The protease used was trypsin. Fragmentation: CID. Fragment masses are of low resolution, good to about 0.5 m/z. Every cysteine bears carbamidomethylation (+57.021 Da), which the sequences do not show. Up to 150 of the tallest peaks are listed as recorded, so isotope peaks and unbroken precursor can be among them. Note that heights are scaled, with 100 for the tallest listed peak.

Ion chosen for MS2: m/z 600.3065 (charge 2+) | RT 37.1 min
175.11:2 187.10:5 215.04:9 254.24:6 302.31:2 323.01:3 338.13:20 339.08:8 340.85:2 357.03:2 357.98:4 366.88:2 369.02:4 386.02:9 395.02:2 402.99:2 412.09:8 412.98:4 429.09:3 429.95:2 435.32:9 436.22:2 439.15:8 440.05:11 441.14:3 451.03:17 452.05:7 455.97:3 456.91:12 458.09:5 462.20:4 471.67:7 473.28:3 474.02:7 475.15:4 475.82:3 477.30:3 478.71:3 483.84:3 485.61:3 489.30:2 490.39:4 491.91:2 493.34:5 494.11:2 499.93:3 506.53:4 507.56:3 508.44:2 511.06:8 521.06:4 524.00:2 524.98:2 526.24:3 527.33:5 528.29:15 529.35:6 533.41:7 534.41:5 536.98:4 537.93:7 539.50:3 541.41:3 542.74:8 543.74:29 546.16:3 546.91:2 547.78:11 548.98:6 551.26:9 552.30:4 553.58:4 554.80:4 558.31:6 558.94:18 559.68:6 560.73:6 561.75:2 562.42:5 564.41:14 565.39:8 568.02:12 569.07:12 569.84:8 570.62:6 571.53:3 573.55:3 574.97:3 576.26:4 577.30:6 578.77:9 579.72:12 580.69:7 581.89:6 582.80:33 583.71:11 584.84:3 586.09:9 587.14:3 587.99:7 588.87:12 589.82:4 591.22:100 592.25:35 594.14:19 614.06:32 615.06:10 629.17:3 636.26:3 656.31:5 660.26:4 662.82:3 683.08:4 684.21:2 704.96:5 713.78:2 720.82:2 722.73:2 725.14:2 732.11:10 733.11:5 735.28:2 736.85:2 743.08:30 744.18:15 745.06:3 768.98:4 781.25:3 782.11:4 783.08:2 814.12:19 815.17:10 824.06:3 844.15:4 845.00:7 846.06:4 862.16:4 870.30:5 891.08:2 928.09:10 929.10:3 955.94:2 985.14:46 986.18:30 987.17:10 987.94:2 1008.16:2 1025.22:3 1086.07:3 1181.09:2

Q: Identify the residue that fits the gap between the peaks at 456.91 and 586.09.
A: They sit 129.18 apart, and that matches glutamate (E) (residue mass 129.04).

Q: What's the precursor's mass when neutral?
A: Mass (neutral) 1198.598 Da, computed as (m/z − 1.00728) × 2.

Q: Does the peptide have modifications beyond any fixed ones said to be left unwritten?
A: The answer is no.

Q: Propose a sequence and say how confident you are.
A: LTGNAEYLYR [high, 99%]

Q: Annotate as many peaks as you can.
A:
ion	m/z
b2	215.04
a4	357.98
b4-NH3	369.02
b4	386.02
b5-NH3	440.05
b5-NH3 M+1	441.14
y3	451.03
y3 M+1	452.05
b5	456.91
b5 M+1	458.09
y9²⁺	543.74
b6-H2O	568.02
b6-NH3	569.07
b6	586.09
b6 M+1	587.14
precursor-H2O²⁺	591.22
y4	614.06
y4 M+1	615.06
y5-H2O	725.14
b7-NH3	732.11
b7-NH3 M+1	733.11
y5	743.08
y5 M+1	744.18
y6	814.12
y6 M+1	815.17
b8-H2O	844.15
b8	862.16
y7	928.09
y7 M+1	929.10
y8	985.14
y8 M+1	986.18
b9	1025.22

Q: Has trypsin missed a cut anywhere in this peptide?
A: No, none.

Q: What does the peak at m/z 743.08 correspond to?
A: The peak at m/z 743.08 belongs to y5, i.e. the last 5 residues (EYLYR), charge 1+.

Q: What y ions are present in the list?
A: y3, y4, y5, y6, y7, y8 and y9.

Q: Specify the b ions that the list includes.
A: b2, b4, b5, b6, b8 and b9.